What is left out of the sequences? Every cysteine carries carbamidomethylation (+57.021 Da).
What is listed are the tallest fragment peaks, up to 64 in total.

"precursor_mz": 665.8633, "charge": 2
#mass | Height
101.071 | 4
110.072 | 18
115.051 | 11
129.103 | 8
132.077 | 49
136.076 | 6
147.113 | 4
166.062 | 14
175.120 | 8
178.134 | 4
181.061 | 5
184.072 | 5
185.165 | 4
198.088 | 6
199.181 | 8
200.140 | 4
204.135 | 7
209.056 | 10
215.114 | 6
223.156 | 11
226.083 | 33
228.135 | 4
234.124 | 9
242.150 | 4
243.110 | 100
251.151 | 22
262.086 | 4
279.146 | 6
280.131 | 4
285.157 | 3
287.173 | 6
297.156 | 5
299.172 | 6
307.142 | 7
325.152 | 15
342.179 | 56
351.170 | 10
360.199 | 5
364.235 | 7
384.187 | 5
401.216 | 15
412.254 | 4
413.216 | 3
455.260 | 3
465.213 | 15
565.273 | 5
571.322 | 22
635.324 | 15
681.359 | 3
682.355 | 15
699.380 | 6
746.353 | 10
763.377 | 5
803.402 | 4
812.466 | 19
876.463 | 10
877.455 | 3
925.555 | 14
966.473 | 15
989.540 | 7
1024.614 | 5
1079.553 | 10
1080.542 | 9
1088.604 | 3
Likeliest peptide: NQVIIQGINM(ox)GK (99%)
Mods: oxidation on M10 | Chemical formula: C56H99N17O18S | Monoisotopic mass: 1329.7075 Da | Precursor error: +3.4 ppm | Share of listed intensity explained: 57% | Backbone bonds with an ion: 9 of 11 | Source protein: Large ribosomal subunit protein uL24 (rplX, A0AA87TFV0) | Observed mass: 1329.712 Da | Order taken from the database: N1-Q2, G7-I8
Fragment matches:
101.071 imm. Q
129.103 y1-H2O
147.113 y1
200.140 internal QV-CO
204.135 y2
215.114 a2
226.083 b2-NH3
228.135 internal QV
242.150 internal IQ
243.110 b2
262.086 internal NM(ox)
285.157 internal GIN
287.173 y3-CH4SO
299.172 internal IQG
325.152 b3-NH3
342.179 b3
351.170 y3
401.216 y4-CH4SO
412.254 internal IIQG
413.216 internal QGIN
455.260 b4
465.213 y4
571.322 y6-CH4SO
635.324 y6
699.380 y7-CH4SO
746.353 y7-NH3
763.377 y7
812.466 y8-CH4SO
876.463 y8
989.540 y9
1024.614 y10-CH4SO
1088.604 y10

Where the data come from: Experimental condition: organism: Treponema sp. T19; material: cell pellet. Digested with trypsin. MS/MS acquired on Q Exactive.